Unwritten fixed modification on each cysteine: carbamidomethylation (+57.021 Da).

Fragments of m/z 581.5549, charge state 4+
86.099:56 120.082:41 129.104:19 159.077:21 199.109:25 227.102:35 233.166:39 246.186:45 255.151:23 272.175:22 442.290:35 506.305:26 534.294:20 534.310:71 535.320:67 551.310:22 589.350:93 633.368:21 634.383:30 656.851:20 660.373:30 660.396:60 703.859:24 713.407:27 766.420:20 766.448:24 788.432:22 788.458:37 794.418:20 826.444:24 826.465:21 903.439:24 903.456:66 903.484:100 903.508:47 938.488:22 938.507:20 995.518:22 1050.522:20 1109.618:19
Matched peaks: 506.305 (y9²⁺), 656.851 (y12²⁺), 826.444 (y15²⁺), 129.104 (y1-H2O), 159.077 (a2), 86.099 (immonium L/I)
Best match: GEIDASVPELEGDLRGPQVDVK
How sure: 0.60

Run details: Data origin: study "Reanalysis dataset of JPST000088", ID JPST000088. The sample was sourced from Homo sapiens. Human dermal fibroblast proteome digested, analysed without prefractionation on a two-meter-long monolithic silica C18 capillary column coupled to a TripleTOF 5600; searched with ProteinPilot, X!Tandem and Comet at 1% FDR. Digest: trypsin. Acquired on TripleTOF 5600.